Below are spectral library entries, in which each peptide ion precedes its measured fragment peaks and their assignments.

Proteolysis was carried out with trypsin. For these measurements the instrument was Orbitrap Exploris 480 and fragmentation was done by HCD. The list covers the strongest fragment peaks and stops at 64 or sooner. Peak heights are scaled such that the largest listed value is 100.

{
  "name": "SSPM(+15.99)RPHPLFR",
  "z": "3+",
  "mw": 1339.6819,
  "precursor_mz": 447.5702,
  "productMz": [102.0555,120.0813,129.0667,129.1030,130.0870,136.0764,147.0772,147.1135,169.0982,175.0724,175.1196,186.1261,204.1357,210.6192,216.1362,230.1512,248.1624,266.6676,270.1472,307.1463,313.1541,318.1568,319.1998,320.6528,368.2150,370.1870,389.5485,397.2247,398.2436,407.1972,411.7264,416.2529,418.5614,420.2297,435.2747,452.2018,455.2393,476.2050,493.2371,494.2318,503.3006,512.2632,527.2156,531.2821,532.3279,535.2940,543.3095,551.8204,555.2064,559.6024,561.8008,571.3159,575.3027,583.8193,595.3350,595.8396,608.2706,631.2797,668.2915,687.8174,694.3442,766.4430,822.4381,909.4729],
  "y": [11,12,16,44,13,10,41,18,6,20,9,5,15,5,7,5,20,21,6,6,5,5,6,27,31,6,33,8,6,5,5,64,9,25,7,6,11,7,6,6,8,24,7,7,25,7,9,100,20,6,10,7,6,52,5,5,19,5,21,8,23,7,7,8],
  "assignment": ["","imm. F","","","","","a2","","","b2","y1","","","","","","","y4^2+","","","","","","","","","y9^3+","","","","","","y10^3+","","y3","","","","","","","","","","y4","y8^2+","","y9-64^2+","","","","","y9-17^2+","y9^2+","","","","","","","","y6","",""]
}
Probability correct: 99%

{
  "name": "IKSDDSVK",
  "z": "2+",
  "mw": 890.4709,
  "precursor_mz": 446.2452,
  "productMz": [110.0716,129.1029,130.0875,131.0819,136.0768,147.1136,193.0982,197.1660,204.1355,221.0948,225.1613,242.1876,244.1671,246.1828,275.2094,318.0948,333.2157,336.6947,372.6838,380.6971,381.1902,387.1165,389.7026,393.2356,393.5702,405.1282,415.6720,418.2274,429.2203,436.7295,437.2353,438.2181,448.2430,476.2021,486.1830,504.1973,540.8220,563.2681,571.3388,581.2828,589.3439,614.2833,617.2449,628.2979,632.2931,636.3795,646.3119,648.3221,649.3047,650.3025,654.3677,655.3593,672.3813,727.3607,745.3560,760.3912,763.3582,764.3721,778.3985],
  "y": [1,100,6,1,4,14,11,1,1,2,2,5,2,3,3,2,7,4,2,1,11,5,30,2,2,5,1,2,2,2,8,1,7,2,5,2,2,5,3,1,2,1,2,1,8,1,1,1,4,88,1,2,11,2,2,2,4,2,29],
  "assignment": ["","y1-18","y1-17","","","y1","","","","","b2-17","b2","","y2","","int SDD","y3","","","y7-18^2+","y7-17^2+","","y7^2+","","","int SDDS","","","","","precursor-18^2+","","y4","","","","","y5","","","","","","b6-18","y6-18","","b6","","","y6","","","","b7-18","","y7-18","","","y7"]
}
Probability correct: 99%